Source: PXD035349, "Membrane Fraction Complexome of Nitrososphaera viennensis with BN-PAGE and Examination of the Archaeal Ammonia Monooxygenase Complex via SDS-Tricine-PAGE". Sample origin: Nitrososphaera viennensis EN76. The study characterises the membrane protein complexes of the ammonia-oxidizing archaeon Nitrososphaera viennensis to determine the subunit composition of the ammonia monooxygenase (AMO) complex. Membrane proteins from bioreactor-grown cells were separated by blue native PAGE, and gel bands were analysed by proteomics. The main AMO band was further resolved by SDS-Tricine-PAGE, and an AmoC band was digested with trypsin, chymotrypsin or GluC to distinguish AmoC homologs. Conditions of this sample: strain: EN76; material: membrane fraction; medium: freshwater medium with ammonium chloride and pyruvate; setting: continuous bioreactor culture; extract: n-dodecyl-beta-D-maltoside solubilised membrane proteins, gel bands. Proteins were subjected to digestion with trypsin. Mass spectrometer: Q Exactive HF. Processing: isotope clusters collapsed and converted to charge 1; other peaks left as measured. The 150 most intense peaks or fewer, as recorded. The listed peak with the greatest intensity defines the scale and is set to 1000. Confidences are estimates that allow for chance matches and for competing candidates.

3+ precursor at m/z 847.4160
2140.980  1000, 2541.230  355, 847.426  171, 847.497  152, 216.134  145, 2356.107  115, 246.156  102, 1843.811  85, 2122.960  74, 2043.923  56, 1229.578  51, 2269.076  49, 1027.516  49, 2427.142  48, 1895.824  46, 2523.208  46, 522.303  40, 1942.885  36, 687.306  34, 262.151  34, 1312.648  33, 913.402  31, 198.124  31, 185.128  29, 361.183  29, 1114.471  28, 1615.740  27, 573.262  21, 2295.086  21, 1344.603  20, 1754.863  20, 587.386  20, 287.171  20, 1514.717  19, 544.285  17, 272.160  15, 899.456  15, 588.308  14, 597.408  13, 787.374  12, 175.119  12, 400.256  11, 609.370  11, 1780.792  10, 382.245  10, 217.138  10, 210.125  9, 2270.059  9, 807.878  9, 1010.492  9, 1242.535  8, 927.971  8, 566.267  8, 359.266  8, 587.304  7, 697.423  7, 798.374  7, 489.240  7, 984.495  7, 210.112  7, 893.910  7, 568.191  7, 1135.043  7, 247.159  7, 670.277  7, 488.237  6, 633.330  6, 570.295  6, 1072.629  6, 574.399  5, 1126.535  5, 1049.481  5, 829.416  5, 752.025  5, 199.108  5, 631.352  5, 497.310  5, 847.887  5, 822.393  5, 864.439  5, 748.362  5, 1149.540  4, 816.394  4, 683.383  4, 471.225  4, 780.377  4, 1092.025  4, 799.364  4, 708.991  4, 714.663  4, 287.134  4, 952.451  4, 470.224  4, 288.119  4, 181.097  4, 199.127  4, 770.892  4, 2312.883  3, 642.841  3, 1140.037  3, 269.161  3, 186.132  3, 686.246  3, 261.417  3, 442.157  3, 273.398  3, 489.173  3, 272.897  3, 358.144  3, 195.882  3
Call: IASKPTVGGDRDNSDQIVNPDDAR
Posterior probability: 0.99
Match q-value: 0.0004
Ion assignments: 175.119 (y1), 181.097 (y3^2), 185.128 (b2), 186.132 (b2 13C), 198.124 (int. SK-H2O), 199.108 (int. PT), 199.127 (int. SK-H2O 13C), 216.134 (int. SK), 217.138 (int. SK 13C), 246.156 (y2), 247.159 (y2 13C), 269.161 (int. ASK-H2O), 272.160 (b3), 287.134 (y5^2), 287.171 (int. ASK), 361.183 (y3), 382.245 (b4-H2O), 400.256 (b4), 442.157 (int. NPDD), 497.310 (b5), 573.262 (y5), 670.277 (y6-NH3), 687.306 (y6), 697.423 (b7), 748.362 (b15-H2O^2), 799.364 (y14-NH3^2), 807.878 (y14^2), 899.456 (y8), 913.402 (y17-H2O^2), 984.495 (b19^2), 1010.492 (y9-NH3), 1027.516 (y9), 1126.535 (y21-NH3^2), 1135.043 (y21^2), 1229.578 (y11), 1754.863 (b17), 1843.811 (y17), 1942.885 (y18), 2043.923 (y19), 2122.960 (y20-H2O), 2140.980 (y20), 2269.076 (y21), 2295.086 (b22), 2356.107 (y22), 2427.142 (y23)